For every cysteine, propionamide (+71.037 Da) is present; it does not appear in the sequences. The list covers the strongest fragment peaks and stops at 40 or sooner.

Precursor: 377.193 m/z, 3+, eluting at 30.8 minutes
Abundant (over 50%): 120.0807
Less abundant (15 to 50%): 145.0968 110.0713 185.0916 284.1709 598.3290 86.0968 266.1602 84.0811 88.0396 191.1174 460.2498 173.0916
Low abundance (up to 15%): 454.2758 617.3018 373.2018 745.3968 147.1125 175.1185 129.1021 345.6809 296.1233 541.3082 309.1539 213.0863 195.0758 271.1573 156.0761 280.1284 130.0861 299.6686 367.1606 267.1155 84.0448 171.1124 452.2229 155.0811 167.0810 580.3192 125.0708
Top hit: DPTAFGSGIHK
ID confidence: 0.99
Alternatives: none
Molecular formula: C50H76N14O16
Matched intensity: 79%
Backbone bonds with an ion: 7 of 10
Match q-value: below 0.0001
Source protein: Hyaluronan and proteoglycan link protein 1 (HAPLN1, P10915)
Position in protein: 66-76
Measured neutral mass: 1128.557 Da
Order not shown by the fragments: D1-P2, T3-A4, G8-I9
Peaks accounted for: {"y1+": 147.1125, "y2+": 284.1709, "y4+": 454.2758, "y5+": 541.3082, "y5++": 271.1573, "y6+": 598.3290, "y6++": 299.6686, "y7+": 745.3968, "y7++": 373.2018, "b2+": 213.0863, "y1-H2O+": 129.1021, "y1-NH3+": 130.0861, "y2-H2O+": 266.1602, "y6-H2O+": 580.3192, "b2-H2O+": 195.0758, "b3-H2O+": 296.1233, "b4-H2O+": 367.1606, "a1+": 88.0396, "a2+": 185.0916, "internal TA-CO": 145.0968, "internal TA-H2O": 155.0811, "internal GI": 171.1124, "internal TA": 173.0916, "imm. K-NH3": 84.0811, "imm. L/I": 86.0968, "imm. H": 110.0713, "imm. F": 120.0807}

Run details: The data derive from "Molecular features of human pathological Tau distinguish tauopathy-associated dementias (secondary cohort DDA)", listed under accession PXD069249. The sample was taken from Homo sapiens. Pathological Tau was isolated from post-mortem brain tissue of people with different tauopathies to find disease-specific molecular features. This subset compares progressive supranuclear palsy, corticobasal degeneration and Pick's disease in one brain region (Brodmann area 39). The proteins were cleaved with trypsin. Setup: Q Exactive HF, HCD.